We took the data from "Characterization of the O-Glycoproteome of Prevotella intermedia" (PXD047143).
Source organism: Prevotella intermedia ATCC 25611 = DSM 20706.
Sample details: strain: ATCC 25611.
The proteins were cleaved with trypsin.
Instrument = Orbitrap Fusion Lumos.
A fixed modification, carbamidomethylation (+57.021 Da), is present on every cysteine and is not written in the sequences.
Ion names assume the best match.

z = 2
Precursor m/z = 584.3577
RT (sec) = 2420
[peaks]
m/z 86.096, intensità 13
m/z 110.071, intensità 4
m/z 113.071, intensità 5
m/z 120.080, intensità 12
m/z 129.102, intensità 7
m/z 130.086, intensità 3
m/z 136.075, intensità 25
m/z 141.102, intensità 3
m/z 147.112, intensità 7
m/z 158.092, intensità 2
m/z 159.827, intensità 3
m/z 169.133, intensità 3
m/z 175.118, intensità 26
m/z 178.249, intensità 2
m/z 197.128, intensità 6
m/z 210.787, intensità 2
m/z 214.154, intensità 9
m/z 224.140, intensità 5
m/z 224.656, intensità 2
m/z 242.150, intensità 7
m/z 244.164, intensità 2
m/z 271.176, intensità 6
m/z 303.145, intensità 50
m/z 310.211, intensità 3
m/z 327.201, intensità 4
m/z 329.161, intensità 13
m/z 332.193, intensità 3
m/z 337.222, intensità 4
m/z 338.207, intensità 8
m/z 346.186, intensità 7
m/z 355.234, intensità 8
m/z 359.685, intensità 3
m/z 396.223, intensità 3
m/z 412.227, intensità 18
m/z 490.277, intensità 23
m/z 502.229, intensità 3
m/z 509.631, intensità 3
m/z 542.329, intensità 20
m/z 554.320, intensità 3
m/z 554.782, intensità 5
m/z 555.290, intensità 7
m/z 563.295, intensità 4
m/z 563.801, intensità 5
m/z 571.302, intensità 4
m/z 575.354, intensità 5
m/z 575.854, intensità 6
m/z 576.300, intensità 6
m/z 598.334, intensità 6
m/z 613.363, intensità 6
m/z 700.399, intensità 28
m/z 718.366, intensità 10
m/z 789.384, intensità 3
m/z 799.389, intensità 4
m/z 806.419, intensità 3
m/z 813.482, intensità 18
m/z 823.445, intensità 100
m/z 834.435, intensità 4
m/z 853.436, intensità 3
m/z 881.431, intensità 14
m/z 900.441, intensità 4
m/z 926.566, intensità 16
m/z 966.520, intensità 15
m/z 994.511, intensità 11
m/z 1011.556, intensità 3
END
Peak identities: 147.112 y1; 332.193 y3; 542.329 y5; 613.363 y6; 700.399 y7; 813.482 y8; 926.566 y9; 242.150 b2; 355.234 b3; 129.102 y1-H2O; 130.086 y1-NH3; 224.140 b2-H2O; 337.222 b3-H2O; 338.207 b3-NH3; 214.154 a2; 575.354 precursor-H2O 2+; 396.223 int. PLGQ; 86.096 immonium L/I; 575.854 precursor-H2O 2+ iso1
Top hit: QLLLSAPLGQK
Confidence: high
Molecular formula: C53H94N14O15
Theoretical neutral mass: 1166.7023 Da
Cleavages seen: 7 of 10
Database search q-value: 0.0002